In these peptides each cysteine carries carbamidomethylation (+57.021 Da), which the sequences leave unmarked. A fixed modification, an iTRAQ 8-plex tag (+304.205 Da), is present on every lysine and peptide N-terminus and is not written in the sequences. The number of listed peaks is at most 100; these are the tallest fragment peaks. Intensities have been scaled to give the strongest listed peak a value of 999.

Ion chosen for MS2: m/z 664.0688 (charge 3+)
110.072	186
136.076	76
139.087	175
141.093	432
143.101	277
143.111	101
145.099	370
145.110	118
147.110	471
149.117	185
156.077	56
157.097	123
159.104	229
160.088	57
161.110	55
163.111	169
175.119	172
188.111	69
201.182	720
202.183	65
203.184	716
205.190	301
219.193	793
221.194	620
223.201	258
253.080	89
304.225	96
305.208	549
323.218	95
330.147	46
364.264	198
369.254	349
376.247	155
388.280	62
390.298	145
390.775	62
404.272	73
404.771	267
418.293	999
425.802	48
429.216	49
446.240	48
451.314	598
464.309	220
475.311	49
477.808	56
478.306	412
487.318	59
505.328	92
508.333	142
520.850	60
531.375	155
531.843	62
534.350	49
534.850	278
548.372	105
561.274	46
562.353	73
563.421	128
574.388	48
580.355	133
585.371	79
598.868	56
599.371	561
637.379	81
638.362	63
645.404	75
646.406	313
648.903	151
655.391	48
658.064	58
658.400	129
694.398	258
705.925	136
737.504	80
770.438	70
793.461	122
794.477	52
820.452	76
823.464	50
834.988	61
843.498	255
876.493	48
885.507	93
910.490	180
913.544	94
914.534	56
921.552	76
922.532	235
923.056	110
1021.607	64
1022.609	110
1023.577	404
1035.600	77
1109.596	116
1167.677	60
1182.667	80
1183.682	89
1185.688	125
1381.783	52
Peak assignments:
451.314 → y1
580.355 → y2
694.398 → y3
793.461 → y4
1035.600 → y6
1182.667 → y7
737.504 → b1
369.254 → b1^2
404.771 → b2^2
478.306 → b3^2
534.850 → b4^2
599.371 → b5^2
648.903 → b6^2
705.925 → b7^2
770.438 → b8^2
562.353 → y2-H2O
658.064 → prec-H2O^3
658.400 → prec-NH3^3
305.208 → intact tag
Putative peptide: KAFLEVNEK, 0.99
Matched intensity: 25%
Bonds covered: 8 of 8
Measured neutral mass: 1989.185 Da
Termini: one end was not made by the enzyme
Order not fixed by the main ion series: none

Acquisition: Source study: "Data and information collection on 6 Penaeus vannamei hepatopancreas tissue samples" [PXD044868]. Organism of origin: Penaeus vannamei. Recorded for this sample: material: hepatopancreas; treatment: white spot syndrome virus infection; time: 12 h post infection. The proteins were cleaved with trypsin. Spectrometer: Q Exactive HF.